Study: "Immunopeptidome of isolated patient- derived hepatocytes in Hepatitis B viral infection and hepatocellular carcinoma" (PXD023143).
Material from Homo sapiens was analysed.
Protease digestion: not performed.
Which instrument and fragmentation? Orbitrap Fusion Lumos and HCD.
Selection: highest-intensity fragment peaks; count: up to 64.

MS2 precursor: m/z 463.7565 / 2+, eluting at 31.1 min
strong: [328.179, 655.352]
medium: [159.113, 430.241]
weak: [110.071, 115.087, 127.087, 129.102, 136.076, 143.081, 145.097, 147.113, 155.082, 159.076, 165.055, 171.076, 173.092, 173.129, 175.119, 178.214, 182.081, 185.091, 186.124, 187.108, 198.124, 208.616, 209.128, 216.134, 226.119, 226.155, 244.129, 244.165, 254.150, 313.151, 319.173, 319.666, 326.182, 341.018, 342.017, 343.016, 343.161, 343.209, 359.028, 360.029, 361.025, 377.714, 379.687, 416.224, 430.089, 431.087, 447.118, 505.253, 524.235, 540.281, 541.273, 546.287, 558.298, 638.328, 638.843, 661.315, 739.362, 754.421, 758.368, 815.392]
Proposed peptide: ATVPQSPAR (very strong, 99%)
Mods: none; Precursor mass error: +0.3 ppm; Share of listed intensity explained: 60%; Bond coverage: 6 of 8; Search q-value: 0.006; Protein match: SNF-related serine/threonine-protein kinase (SNRK, Q9NRH2); Organism: Homo sapiens; Measured neutral mass: 925.498 Da; Residues the ladder does not order: A1-T2, P7-A8
Explained peaks:
ion	m/z
y1	175.119
y3	343.209
y4	430.241
y5	558.298
y6	655.352
y6^2	328.179
y7	754.421
y7^2	377.714
b2	173.092
y3-NH3	326.182
y5-NH3	541.273
y6-NH3	638.328
y6-H2O^2	319.173
y6-NH3^2	319.666
b2-H2O	155.082
b3-H2O	254.150
a2	145.097
a3	244.165
int SP	185.091
int PQ-CO	198.124
int PQ	226.119
int PQS	313.151